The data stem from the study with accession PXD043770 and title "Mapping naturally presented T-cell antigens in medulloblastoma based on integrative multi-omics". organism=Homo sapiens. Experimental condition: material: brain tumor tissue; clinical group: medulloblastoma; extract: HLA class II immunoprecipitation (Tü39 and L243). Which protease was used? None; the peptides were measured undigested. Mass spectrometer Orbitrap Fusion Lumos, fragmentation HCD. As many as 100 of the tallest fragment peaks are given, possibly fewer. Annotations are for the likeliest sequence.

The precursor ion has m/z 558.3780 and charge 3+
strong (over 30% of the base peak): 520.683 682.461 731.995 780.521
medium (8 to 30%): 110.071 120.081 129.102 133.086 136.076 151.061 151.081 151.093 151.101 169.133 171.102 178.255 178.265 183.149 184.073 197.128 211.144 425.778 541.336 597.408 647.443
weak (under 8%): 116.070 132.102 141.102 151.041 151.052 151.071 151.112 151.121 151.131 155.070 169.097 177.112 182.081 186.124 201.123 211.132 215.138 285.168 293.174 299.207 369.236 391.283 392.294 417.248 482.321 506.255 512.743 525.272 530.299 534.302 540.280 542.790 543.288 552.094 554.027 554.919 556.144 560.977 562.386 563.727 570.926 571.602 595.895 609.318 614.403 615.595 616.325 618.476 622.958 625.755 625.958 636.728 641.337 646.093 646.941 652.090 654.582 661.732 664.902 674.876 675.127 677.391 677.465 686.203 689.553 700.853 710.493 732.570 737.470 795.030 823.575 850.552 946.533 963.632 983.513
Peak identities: y1 132.102; y5 597.408; y5^2 299.207; y6 710.493; y7 823.575; y11^2 646.941; y12^2 682.461; y13^2 731.995; y14^2 780.521; y14^3 520.683; b2 211.144; b7 737.470; b7^2 369.236; b8 850.552; b8^2 425.778; b9 963.632; b9^2 482.321; a2 183.149; internal-PV-CO 169.133; internal-PV 197.128; y11^2 isotope 647.443
Leading candidate: LPVASRLLLLPRVLL
Confidence: 99%
PTMs: none; Precursor error: -0.3 ppm; Source protein: Protein CutA (CUTA, O60888); Position in protein: 28-42; Precursor neutral mass: 1672.112 Da; Order taken from the database: S5-L7, P11-L14